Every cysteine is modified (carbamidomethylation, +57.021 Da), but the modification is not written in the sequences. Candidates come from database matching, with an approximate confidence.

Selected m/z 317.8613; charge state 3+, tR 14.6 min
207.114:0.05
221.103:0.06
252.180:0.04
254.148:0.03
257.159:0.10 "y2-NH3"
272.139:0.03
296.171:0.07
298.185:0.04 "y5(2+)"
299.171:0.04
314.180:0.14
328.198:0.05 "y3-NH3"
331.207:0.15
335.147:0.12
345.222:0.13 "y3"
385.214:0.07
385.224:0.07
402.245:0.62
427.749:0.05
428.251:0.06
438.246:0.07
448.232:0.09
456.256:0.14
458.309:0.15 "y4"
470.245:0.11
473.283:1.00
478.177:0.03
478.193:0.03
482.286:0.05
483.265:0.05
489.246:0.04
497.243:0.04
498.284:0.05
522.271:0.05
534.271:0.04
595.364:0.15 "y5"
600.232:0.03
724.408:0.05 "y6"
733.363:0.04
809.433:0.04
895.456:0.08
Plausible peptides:
#1 KVEHLAVR, probability 99%
Modified residues: none; Theoretical neutral mass: 950.5661 Da; Mass error: -4.3 ppm; Cleavages seen: 4 of 7; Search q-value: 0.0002; Observed mass: 950.562 Da

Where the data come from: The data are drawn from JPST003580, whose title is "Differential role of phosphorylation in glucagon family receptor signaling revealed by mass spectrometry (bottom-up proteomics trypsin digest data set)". This sample is of Homo sapiens origin. Sample conditions: strain: FreeStyle 293-F; material: cells; treatment: biotinylated GCGR agonist; dose: 1 µM; time: 10 min. The proteins had been digested by trypsin.